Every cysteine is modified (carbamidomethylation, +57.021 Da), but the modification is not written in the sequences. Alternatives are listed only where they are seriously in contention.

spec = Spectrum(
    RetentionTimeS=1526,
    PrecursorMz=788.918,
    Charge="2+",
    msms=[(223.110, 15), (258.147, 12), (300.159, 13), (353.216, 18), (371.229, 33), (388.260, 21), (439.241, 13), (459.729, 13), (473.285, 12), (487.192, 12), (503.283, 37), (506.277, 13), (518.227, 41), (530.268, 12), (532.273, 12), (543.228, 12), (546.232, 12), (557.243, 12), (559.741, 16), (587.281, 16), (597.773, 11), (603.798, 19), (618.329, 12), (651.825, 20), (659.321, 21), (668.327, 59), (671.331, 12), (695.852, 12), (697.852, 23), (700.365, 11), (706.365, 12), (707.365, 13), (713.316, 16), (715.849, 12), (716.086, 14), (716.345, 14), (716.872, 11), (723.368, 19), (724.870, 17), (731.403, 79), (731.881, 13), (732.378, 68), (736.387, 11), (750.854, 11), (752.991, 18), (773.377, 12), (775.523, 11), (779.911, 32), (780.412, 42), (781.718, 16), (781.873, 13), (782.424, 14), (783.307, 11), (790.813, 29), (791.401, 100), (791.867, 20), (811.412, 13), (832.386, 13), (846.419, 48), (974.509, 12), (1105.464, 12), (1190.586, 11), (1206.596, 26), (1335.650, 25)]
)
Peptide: IKETMKDVEDLQK
How sure: almost certain, 99%
Modifications: none | Elemental formula: C67H117N17O24S | Matched intensity: 44% | Cleavages seen: 8 of 12 | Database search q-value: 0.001 | Stretches of unproven order: T4-M5, D7-E9, Q12-K13
Fragment ions:
mz,ion
258.147,y2-NH3
353.216,b3-H2O
371.229,b3
388.260,y3
503.283,y4
603.798,y10++
651.825,b11++
659.321,y11-H2O++
668.327,y11++
723.368,y12-H2O++
731.403,b6
732.378,y12++
779.911,parent-H2O++
780.412,parent-NH3++
846.419,y7
974.509,y8
1206.596,y10
1335.650,y11

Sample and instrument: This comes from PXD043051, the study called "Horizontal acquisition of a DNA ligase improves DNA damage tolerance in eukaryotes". The sample derives from Adineta vaga. Sample conditions: material: whole animal soluble protein extract. Digestion protease: trypsin. Recorded on timsTOF Pro.